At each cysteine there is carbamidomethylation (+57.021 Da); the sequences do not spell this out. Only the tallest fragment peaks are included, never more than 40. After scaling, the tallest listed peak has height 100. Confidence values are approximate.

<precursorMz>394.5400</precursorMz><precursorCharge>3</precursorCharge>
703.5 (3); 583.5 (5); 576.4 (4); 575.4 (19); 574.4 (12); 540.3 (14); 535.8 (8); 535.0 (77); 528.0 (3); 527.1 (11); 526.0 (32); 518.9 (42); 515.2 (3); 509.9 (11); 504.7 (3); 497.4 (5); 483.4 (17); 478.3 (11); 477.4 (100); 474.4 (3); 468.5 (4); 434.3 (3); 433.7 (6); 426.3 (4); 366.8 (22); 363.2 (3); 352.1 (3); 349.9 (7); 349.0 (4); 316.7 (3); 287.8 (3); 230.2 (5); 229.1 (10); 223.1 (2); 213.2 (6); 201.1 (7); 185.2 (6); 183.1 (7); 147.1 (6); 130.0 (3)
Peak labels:
477.4 y8 2+
535.0 y9 2+
526.0 y9-H2O 2+
574.4 y5
229.1 b2
201.1 a2
433.7 y7 2+
147.1 y1
287.8 y5 2+
352.1 y6 2+
703.5 y6
130.0 y1-NH3
Candidates: {"LDSYEDALKK": "99%"}
Molecular formula: C52H84N12O19
Calculated monoisotopic mass: 1180.5976 Da
Backbone bonds with an ion: 6 of 9
From protein: Membrane lipoprotein (mhp640, Q5ZZR7)
Position in protein: 252-261
Order not fixed by the main ion series: D6-K9

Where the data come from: Species listed for the study: Mesomycoplasma hyopneumoniae 232 and Mycoplasma feriruminatoris. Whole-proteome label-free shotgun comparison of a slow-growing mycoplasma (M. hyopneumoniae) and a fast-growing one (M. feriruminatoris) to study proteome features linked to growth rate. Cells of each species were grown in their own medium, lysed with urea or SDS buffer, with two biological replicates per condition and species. Conditions of this sample: strain: 232; material: cells; medium: Hayflick medium without glucose with 0.5% sodium pyruvate; time: 48 h growth. Cleaved with trypsin. Which instrument and fragmentation? LTQ Orbitrap Velos and CID. Fragment masses are of low resolution, good to about 0.5 m/z.